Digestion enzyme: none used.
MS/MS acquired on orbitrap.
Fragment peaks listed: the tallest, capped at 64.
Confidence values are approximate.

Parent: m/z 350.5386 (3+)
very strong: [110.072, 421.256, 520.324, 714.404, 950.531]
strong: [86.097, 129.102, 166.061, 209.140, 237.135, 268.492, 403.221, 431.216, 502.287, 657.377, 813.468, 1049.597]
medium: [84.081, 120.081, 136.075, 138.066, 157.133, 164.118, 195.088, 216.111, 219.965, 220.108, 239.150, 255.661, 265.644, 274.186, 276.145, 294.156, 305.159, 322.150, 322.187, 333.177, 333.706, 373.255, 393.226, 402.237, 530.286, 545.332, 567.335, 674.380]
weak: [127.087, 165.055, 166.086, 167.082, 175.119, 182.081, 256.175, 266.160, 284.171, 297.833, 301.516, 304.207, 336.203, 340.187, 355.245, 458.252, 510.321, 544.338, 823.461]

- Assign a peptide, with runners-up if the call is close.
  VHVGHVVRF
How sure: 0.99

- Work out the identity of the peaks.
  immonium H = 110.072 | immonium F = 120.081 | y1 = 166.086 | int(GH) = 195.088 | a2 = 209.140 | b2 = 237.135 | int(VR) = 256.175 | b5++ = 265.644 | int(HVG) = 294.156 | y2-NH3 = 305.159 | y2 = 322.187 | b3 = 336.203 | int(VVR) = 355.245 | b4 = 393.226 | y3 = 421.256 | int(HVGH) = 431.216 | a5 = 502.287 | y4 = 520.324 | b5 = 530.286 | y5 = 657.377 | y6 = 714.404 | y7 = 813.468 | y8 = 950.531 | precursor = 1049.597

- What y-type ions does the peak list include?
  y1, y2, y3, y4, y5, y6, y7 and y8.

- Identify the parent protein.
  Kanadaptin (SLC4A1AP, Q9BWU0), residues 203 to 211.

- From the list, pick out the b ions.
  b2, b3, b4 and b5.

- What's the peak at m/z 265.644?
  m/z 265.644 is assigned as b5++, that is, the first 5 residues (VHVGH), charge 2+.